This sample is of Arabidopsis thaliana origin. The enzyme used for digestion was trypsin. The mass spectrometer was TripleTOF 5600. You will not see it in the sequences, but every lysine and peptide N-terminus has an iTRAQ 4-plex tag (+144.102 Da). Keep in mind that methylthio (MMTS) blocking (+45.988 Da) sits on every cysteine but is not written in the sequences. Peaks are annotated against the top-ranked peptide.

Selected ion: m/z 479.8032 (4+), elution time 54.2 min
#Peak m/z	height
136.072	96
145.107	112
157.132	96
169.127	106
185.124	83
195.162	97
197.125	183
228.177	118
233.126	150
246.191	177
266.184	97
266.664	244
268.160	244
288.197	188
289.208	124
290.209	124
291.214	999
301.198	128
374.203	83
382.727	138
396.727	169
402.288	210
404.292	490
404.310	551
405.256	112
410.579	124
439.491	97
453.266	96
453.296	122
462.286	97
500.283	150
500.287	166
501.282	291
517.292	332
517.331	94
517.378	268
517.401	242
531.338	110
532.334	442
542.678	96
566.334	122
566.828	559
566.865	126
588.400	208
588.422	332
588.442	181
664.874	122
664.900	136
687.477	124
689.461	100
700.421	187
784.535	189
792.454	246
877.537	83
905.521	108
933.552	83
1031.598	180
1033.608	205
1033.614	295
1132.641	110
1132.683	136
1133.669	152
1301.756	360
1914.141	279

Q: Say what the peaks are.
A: 291.21: y1 +K; 404.29: y2 +I; 517.38: y3 +I; 588.42: y4 +A; 687.48: y5 +V; 784.54: y6 +P; 532.33: b2 +KD; 266.66: b2^2+; 792.45: b4 +PY; 396.73: b4^2+; 905.52: b5 +L; 453.27: b5^2+; 1033.61: b7 +AG; 517.29: b7^2+; 1132.64: b8 +V; 566.83: b8^2+; 664.90: b10^2+ +PV; 700.42: b11^2+ +A; 197.13: int(VP); 374.20: int(PYL); 136.07: Imm-Y; 145.11: intact tag

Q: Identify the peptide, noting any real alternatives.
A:
  KDPYLAGVPVAIIK (0.99)

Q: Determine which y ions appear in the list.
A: y1, y2, y3, y4, y5 and y6.